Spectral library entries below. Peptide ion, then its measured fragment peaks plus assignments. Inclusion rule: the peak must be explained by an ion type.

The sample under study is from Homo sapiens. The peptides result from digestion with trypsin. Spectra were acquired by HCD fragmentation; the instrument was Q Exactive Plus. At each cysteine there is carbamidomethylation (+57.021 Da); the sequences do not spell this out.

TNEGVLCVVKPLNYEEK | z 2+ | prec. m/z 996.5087
#1 mass:129.102, h:22, id:y1-H2O
#2 mass:130.086, h:10, id:y1-NH3
#3 mass:136.076, h:8, id:immonium Y
#4 mass:147.113, h:13, id:y1
#5 mass:199.071, h:9, id:b2-NH3
#6 mass:216.098, h:30, id:b2
#7 mass:228.170, h:4, id:internal VK
#8 mass:232.112, h:4, id:internal CV-CO
#9 mass:244.093, h:11, id:internal NE
#10 mass:258.145, h:22, id:y2-H2O
#11 mass:260.107, h:3, id:internal CV
#12 mass:274.121, h:3, id:internal LC
#13 mass:276.155, h:20, id:y2
#14 mass:286.139, h:8, id:internal EGV
#15 mass:301.115, h:9, id:internal NEG
#16 mass:325.187, h:10, id:internal PLN
#17 mass:345.141, h:14, id:b3
#18 mass:373.191, h:8, id:internal VLC
#19 mass:384.151, h:4, id:b4-H2O
#20 mass:385.135, h:21, id:b4-NH3
#21 mass:387.186, h:9, id:y3-H2O
#22 mass:400.183, h:10, id:internal NEGV
#23 mass:402.162, h:33, id:b4
#24 mass:405.198, h:9, id:y3
#25 mass:472.260, h:8, id:internal VLCV
#26 mass:473.235, h:22, id:a5
#27 mass:483.218, h:12, id:b5-H2O
#28 mass:484.203, h:14, id:b5-NH3
#29 mass:501.230, h:27, id:b5
#30 mass:568.263, h:13, id:y4
#31 mass:596.305, h:8, id:b6-H2O
#32 mass:597.291, h:8, id:b6-NH3
#33 mass:614.315, h:8, id:b6
#34 mass:617.297, h:3, id:internal PLNYE
#35 mass:682.303, h:16, id:y5
#36 mass:689.858, h:7, id:y11++
#37 mass:746.389, h:16, id:y12++
#38 mass:757.309, h:6, id:b7-NH3
#39 mass:774.342, h:6, id:b7
#40 mass:824.440, h:12, id:y14++
#41 mass:856.389, h:9, id:b8-NH3
#42 mass:873.403, h:5, id:b8
#43 mass:874.424, h:13, id:y7-H2O
#44 mass:888.969, h:7, id:y15++
#45 mass:892.440, h:100, id:y7
#46 mass:972.478, h:7, id:b9
#47 mass:987.503, h:3, id:prec-H2O++
#48 mass:1020.532, h:41, id:y8
#49 mass:1119.607, h:34, id:y9
#50 mass:1218.673, h:22, id:y10
#51 mass:1378.703, h:42, id:y11
#52 mass:1474.770, h:4, id:y12-NH3
#53 mass:1491.784, h:41, id:y12
#54 mass:1647.870, h:7, id:y14
Confidence in the match: 0.99

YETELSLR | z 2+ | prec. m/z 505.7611
#1 mass:102.056, h:5, id:immonium E
#2 mass:136.076, h:100, id:immonium Y
#3 mass:158.092, h:3, id:y1-NH3
#4 mass:175.119, h:14, id:y1
#5 mass:201.123, h:2, id:internal LS
#6 mass:203.102, h:2, id:internal ET-CO
#7 mass:213.087, h:2, id:internal ET-H2O
#8 mass:231.097, h:5, id:internal ET
#9 mass:265.118, h:39, id:a2
#10 mass:271.176, h:3, id:y2-NH3
#11 mass:288.203, h:4, id:y2
#12 mass:293.113, h:12, id:b2
#13 mass:358.208, h:2, id:y3-NH3
#14 mass:375.235, h:11, id:y3
#15 mass:471.291, h:1, id:y4-NH3
#16 mass:488.318, h:19, id:y4
#17 mass:599.350, h:1, id:y5-H2O
#18 mass:617.363, h:11, id:y5
#19 mass:700.396, h:3, id:y6-H2O
#20 mass:701.386, h:2, id:y6-NH3
#21 mass:718.409, h:62, id:y6
#22 mass:829.440, h:9, id:y7-H2O
#23 mass:847.452, h:12, id:y7
Confidence in the match: 0.99

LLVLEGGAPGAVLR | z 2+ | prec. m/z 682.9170
#1 mass:101.071, h:11, id:internal GA-CO
#2 mass:102.056, h:10, id:immonium E
#3 mass:129.066, h:6, id:internal GA
#4 mass:158.092, h:3, id:y1-NH3
#5 mass:175.119, h:23, id:y1
#6 mass:185.165, h:19, id:internal LV-CO
#7 mass:187.071, h:3, id:internal EG
#8 mass:199.180, h:45, id:a2
#9 mass:213.160, h:22, id:internal LV
#10 mass:215.139, h:19, id:internal LE-CO
#11 mass:227.175, h:100, id:b2
#12 mass:243.134, h:31, id:internal LE
#13 mass:325.188, h:3, id:internal PGAV
#14 mass:326.243, h:36, id:b3
#15 mass:342.201, h:8, id:internal VLE
#16 mass:455.290, h:7, id:internal LVLE
#17 mass:595.355, h:3, id:y6-NH3
#18 mass:612.383, h:40, id:y6
#19 mass:740.440, h:21, id:y8
#20 mass:797.462, h:82, id:y9
#21 mass:908.488, h:6, id:y10-H2O
#22 mass:926.504, h:64, id:y10
#23 mass:1039.590, h:52, id:y11
#24 mass:1138.657, h:18, id:y12
Confidence in the match: 0.99

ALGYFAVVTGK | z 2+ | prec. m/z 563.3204
#1 mass:120.081, h:63, id:immonium F
#2 mass:129.102, h:27, id:y1-H2O
#3 mass:130.087, h:10, id:y1-NH3
#4 mass:136.076, h:41, id:immonium Y
#5 mass:143.118, h:7, id:internal LG-CO
#6 mass:147.113, h:20, id:y1
#7 mass:157.133, h:100, id:a2
#8 mass:171.112, h:18, id:internal LG
#9 mass:173.128, h:16, id:internal VT-CO
#10 mass:185.128, h:33, id:b2
#11 mass:187.107, h:7, id:y2-NH3
#12 mass:201.124, h:12, id:internal VT
#13 mass:204.134, h:10, id:y2
#14 mass:219.113, h:5, id:internal FA
#15 mass:242.150, h:20, id:b3
#16 mass:305.182, h:26, id:y3
#17 mass:318.182, h:6, id:internal FAV
#18 mass:368.159, h:10, id:internal GYF
#19 mass:404.250, h:21, id:y4
#20 mass:439.196, h:18, id:internal GYFA
#21 mass:503.318, h:12, id:y5
#22 mass:574.357, h:20, id:y6
#23 mass:721.425, h:35, id:y7
#24 mass:884.484, h:6, id:y8
#25 mass:941.506, h:43, id:y9
Confidence in the match: 0.99